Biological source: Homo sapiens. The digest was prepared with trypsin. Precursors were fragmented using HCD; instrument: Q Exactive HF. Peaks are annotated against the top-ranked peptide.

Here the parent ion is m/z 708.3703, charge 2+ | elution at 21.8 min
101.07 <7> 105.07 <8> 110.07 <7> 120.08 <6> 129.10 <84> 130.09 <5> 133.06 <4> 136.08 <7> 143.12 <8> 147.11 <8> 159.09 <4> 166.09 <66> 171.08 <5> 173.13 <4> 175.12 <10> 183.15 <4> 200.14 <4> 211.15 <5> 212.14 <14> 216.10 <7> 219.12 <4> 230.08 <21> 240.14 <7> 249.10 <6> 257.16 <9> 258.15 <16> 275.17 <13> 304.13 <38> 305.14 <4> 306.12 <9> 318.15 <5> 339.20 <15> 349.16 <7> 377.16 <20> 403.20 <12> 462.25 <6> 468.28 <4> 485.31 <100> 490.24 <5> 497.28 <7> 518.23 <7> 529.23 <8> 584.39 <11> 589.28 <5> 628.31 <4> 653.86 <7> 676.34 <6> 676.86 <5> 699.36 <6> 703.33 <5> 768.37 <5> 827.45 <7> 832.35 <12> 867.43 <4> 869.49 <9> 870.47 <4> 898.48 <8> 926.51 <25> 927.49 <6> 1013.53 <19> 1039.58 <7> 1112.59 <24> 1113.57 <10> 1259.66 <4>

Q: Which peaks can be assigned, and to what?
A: 485.31 is y_4 | 129.10 is a_1 | 304.13 is b_2 | 1112.59 is y_10 | 1013.53 is y_9 | 339.20 is b_3-CH4SO | 275.17 is y_2 | 832.35 is b_7 | 403.20 is b_3 | 584.39 is y_5 | 257.16 is y_2-H2O | 898.48 is y_8 | 147.11 is y_1 | 518.23 is b_4 | 240.14 is b_2-CH4SO | 101.07 is imm Q | 827.45 is y_7 | 699.36 is precursor-H2O^2 | 211.15 is internal PI | 130.09 is y_1-NH3 | 589.28 is b_5 | 183.15 is internal PI-CO | 867.43 is b_8-CH4SO | 468.28 is y_4-NH3

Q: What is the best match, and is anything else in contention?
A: [Carbamidomethyl]-VM[Oxidation]VDANEVPIQK
Certainty: high, 90%

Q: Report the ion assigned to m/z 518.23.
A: The peak at m/z 518.23 is assigned to b_4, which represents the first 4 residues (VMVD), charge 1+.